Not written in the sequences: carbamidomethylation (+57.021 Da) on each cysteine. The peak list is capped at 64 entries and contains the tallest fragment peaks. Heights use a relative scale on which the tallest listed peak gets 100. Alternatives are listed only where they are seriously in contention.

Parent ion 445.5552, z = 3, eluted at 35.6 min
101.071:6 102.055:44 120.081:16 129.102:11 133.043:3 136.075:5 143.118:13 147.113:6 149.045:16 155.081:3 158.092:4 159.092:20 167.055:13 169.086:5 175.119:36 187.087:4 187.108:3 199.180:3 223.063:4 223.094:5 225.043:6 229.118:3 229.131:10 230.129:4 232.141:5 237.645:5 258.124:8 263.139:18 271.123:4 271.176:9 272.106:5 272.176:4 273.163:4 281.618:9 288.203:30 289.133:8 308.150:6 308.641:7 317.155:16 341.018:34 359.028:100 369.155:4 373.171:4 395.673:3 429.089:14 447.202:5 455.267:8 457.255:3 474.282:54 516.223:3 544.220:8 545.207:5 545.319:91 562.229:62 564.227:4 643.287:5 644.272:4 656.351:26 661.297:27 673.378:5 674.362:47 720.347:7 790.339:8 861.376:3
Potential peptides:
1. CKGTDVQ[+0.9840]AWIR (99%)
Chemical formula: C57H91N17O18S
Theoretical neutral mass: 1333.6449 Da
Cleavages seen: 8 of 10
Taxon: Gallus gallus
Precursor neutral mass: 1333.644 Da
Explained peaks: 133.043 [a1], 158.092 [y1-NH3], 159.092 [imm(W)], 175.119 [y1], 229.118 [int VQ[+0.9840]], 229.131 [y3-NH3++], 230.129 [int AW-CO], 237.645 [y3++], 258.124 [int AW], 271.123 [b2-H2O], 271.176 [y2-NH3], 272.106 [b2-NH3], 273.163 [y4++], 281.618 [b5++], 288.203 [y2], 289.133 [b2], 373.171 [int GTDV], 395.673 [b7++], 447.202 [b4], 457.255 [y3-NH3], 474.282 [y3], 544.220 [b5-H2O], 545.207 [b5-NH3], 545.319 [y4], 562.229 [b5], 643.287 [b6-H2O], 644.272 [b6-NH3], 661.297 [b6], 674.362 [y5], 790.339 [b7], 861.376 [b8]

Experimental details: Peptides were generated by digestion with trypsin. Precursors were fragmented using HCD; instrument: Orbitrap Exploris 480.